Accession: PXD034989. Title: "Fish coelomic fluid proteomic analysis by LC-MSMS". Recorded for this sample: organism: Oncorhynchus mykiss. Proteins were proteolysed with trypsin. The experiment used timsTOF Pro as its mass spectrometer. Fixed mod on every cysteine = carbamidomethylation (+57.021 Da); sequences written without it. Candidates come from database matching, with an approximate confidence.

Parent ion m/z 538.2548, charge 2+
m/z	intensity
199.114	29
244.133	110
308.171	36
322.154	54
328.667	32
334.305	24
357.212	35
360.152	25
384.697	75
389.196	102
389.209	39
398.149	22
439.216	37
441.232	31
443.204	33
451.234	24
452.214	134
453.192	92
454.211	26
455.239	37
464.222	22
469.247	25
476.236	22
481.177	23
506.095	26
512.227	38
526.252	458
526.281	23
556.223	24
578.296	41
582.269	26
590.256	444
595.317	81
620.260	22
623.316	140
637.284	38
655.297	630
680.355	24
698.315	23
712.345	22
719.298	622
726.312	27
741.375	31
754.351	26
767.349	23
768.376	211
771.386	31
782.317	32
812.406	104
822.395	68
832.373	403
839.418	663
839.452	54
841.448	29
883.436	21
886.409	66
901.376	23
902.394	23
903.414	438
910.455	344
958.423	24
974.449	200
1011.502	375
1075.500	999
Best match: TAALEHMM(ox)R
Assignment confidence: very high
Alternatives: n/a
Modified residues: oxidation on M8
Formula: C43H74N14O14S2
Mass error: +0.0 ppm
Matched intensity: 79%
Backbone bonds with an ion: 8 of 8
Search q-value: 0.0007
Source protein: Biotinidase (LOC110496519, A0A8C7ULC0)
Residues: 58-66
What each peak is: b3 at 244.133, y2 at 322.154, b4 at 357.212, y5(2+) at 360.152, y3-CH4SO at 389.196, internal EHM at 398.149, y7-H2O(2+) at 443.204, y7(2+) at 452.214, y3 at 453.192, y4-CH4SO at 526.252, y4 at 590.256, a6 at 595.317, b6 at 623.316, y5-CH4SO at 655.297, y5 at 719.298, b7 at 754.351, y6-CH4SO at 768.376, y6 at 832.373, y7-CH4SO at 839.418, b8 at 901.376, y7 at 903.414, y8-CH4SO at 910.455, y8 at 974.449, p at 1075.500